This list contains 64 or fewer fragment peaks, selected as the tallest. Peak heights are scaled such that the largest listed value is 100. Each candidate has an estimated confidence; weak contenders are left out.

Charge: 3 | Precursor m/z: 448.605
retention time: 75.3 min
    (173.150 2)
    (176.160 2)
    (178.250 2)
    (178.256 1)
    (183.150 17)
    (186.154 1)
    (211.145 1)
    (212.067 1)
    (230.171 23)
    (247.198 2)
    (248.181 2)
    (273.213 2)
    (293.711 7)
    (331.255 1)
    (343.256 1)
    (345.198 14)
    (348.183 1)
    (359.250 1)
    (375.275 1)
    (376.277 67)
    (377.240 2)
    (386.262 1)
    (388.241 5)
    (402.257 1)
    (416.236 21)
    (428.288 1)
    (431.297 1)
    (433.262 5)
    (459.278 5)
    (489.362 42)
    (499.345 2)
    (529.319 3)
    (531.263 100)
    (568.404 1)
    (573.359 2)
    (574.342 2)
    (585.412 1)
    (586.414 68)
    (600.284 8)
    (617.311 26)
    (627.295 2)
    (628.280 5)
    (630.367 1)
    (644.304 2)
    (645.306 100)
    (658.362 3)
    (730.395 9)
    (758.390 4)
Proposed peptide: (+229.16)-DADNIPIK(+229.16), probability 0.99
Elemental formula: C54[13C]8H104N12[15N]2O18
Calculated monoisotopic mass: 1342.7862 Da
Share of listed intensity explained: 90%
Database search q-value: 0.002
Taxon: Desulfitobacterium hafniense
Observed mass: 1342.793 Da
Residues the ladder does not order: none
Matched peaks:
mz,ion
183.150,internal IP-28
211.145,internal IP
230.171,cleaved tag
293.711,y3^2+
345.198,b1
359.250,y1-17
376.277,y1
388.241,a2
416.236,b2
489.362,y2
531.263,b3
568.404,y3-18
586.414,y3
617.311,a4
627.295,b4-18
628.280,b4-17
645.306,b4
730.395,a5
758.390,b5

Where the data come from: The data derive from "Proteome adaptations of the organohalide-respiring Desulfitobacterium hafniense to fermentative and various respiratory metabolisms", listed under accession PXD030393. The biological source of the sample is Desulfitobacterium hafniense DCB-2. Sample details: strain: DCB-2; material: cells; extract: OFF-Gel peptide fraction; fraction: 01. The protein sample was treated with trypsin for digestion. Acquisition details: instrument Orbitrap Fusion Lumos, fragmentation HCD.